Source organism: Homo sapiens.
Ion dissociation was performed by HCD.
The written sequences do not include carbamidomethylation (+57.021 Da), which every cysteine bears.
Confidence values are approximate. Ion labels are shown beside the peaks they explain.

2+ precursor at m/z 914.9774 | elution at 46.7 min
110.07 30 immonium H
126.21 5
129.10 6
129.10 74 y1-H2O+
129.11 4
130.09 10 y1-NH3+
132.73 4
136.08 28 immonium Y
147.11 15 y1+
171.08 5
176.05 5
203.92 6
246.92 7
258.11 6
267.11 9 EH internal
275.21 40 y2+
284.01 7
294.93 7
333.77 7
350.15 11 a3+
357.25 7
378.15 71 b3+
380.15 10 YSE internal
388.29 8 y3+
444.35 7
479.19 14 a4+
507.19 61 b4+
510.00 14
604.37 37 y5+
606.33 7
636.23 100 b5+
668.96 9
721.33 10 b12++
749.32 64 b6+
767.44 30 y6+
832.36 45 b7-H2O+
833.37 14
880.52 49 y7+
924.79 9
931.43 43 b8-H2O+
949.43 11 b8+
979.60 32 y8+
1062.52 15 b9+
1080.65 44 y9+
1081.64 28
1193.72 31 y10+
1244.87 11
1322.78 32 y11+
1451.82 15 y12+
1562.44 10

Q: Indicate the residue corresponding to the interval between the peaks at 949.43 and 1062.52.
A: Peak-to-peak difference 113.09; matches leucine or isoleucine (L/I), residue mass 113.08.

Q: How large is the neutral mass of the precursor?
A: 1827.940 Da, i.e. (m/z − 1.00728) × 2.

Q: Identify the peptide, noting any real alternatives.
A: (-17.03)-QEHEELTVLYSELKK, near certain, 99%

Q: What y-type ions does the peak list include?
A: y1, y2, y3, y5, y6, y7, y8, y9, y10, y11 and y12.

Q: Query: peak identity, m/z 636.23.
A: Ion b5+ is the peak at m/z 636.23: the first 5 residues (QEHEE), charge 1+.

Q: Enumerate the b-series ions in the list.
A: b3, b4, b5, b6, b8, b9 and b12.

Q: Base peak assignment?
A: m/z 636.23, ion b5+, the first 5 residues (QEHEE), charge 1+.